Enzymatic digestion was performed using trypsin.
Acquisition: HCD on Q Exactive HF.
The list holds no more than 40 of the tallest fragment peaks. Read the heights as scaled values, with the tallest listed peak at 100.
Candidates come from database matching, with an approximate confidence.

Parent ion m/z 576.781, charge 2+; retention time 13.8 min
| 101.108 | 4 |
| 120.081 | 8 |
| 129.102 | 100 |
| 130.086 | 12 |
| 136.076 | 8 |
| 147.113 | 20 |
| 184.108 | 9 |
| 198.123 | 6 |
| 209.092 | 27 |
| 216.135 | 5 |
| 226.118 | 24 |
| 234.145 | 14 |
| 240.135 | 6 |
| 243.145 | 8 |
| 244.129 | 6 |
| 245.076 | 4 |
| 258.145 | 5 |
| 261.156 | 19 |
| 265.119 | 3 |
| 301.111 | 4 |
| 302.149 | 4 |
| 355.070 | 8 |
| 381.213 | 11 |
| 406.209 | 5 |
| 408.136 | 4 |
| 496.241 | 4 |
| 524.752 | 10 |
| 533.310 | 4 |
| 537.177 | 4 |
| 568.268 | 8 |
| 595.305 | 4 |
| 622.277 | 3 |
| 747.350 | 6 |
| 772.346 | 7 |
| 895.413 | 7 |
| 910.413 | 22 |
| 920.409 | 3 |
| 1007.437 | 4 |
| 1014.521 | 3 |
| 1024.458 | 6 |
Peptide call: KENGEVDFSK (99%)
Explained intensity: 54%
Bonds covered: 7 of 9
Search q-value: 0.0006
Residues whose order the peaks leave open: N3-E5
Ions assigned:
| 101.108 | 4 | a1
| 120.081 | 8 | immonium F
| 129.102 | 100 | y1-H2O
| 130.086 | 12 | y1-NH3
| 136.076 | 8 | unassigned
| 147.113 | 20 | y1
| 184.108 | 9 | unassigned
| 198.123 | 6 | unassigned
| 209.092 | 27 | unassigned
| 216.135 | 5 | y2-H2O
| 226.118 | 24 | unassigned
| 234.145 | 14 | y2
| 240.135 | 6 | b2-H2O
| 243.145 | 8 | unassigned
| 244.129 | 6 | unassigned
| 245.076 | 4 | unassigned
| 258.145 | 5 | b2
| 261.156 | 19 | unassigned
| 265.119 | 3 | unassigned
| 301.111 | 4 | unassigned
| 302.149 | 4 | unassigned
| 355.070 | 8 | unassigned
| 381.213 | 11 | y3
| 406.209 | 5 | unassigned
| 408.136 | 4 | unassigned
| 496.241 | 4 | y4
| 524.752 | 10 | unassigned
| 533.310 | 4 | unassigned
| 537.177 | 4 | unassigned
| 568.268 | 8 | p-NH3 2+
| 595.305 | 4 | y5
| 622.277 | 3 | unassigned
| 747.350 | 6 | unassigned
| 772.346 | 7 | b7
| 895.413 | 7 | y8
| 910.413 | 22 | unassigned
| 920.409 | 3 | unassigned
| 1007.437 | 4 | y9-NH3
| 1014.521 | 3 | unassigned
| 1024.458 | 6 | y9